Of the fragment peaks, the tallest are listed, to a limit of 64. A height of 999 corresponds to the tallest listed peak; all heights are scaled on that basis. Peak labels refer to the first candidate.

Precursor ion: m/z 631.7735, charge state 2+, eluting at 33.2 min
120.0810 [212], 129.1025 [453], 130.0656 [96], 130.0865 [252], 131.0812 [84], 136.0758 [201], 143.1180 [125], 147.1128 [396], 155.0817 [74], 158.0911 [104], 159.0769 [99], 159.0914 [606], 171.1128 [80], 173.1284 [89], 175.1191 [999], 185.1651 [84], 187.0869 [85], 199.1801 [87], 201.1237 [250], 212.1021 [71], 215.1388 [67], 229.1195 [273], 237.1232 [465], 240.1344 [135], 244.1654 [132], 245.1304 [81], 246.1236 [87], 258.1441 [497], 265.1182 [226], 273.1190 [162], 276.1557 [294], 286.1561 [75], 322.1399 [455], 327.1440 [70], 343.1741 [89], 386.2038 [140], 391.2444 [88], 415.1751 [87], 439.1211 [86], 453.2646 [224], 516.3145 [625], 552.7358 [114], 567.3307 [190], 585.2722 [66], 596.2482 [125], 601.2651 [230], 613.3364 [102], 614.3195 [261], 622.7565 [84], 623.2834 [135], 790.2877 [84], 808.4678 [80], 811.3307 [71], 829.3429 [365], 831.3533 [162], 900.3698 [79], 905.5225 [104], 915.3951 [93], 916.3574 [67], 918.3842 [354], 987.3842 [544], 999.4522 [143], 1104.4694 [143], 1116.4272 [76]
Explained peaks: y1-H2O 129.10, y1-NH3 130.09, a2 131.08, y1 147.11, b2 159.08, Imm-W 159.09, y2-H2O 258.14, y2 276.16, b3-H2O 327.14, y9^2 552.74, y10^2 596.25, y7 831.35, y8-H2O 900.37, y8 918.38, b9 987.38, y9 1104.47, b10 1116.43
Match: ASWSSLSMDEK plus a sodium ion in place of a proton (+21.982 Da), site not determined (prob. 0.90)
Protein: Cytochrome c oxidase subunit 4 isoform 1, mitochondrial (COX4I1, P13073)
Organism: Homo sapiens
Measured neutral mass: 1261.532 Da

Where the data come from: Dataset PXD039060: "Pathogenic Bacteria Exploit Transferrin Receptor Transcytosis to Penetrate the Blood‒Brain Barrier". The sample analysed here came from Homo sapiens. Recorded for this sample: strain: HBMEC (human brain microvascular endothelial cells). Cleaved with trypsin. Precursors were fragmented using HCD; instrument: Q Exactive HF.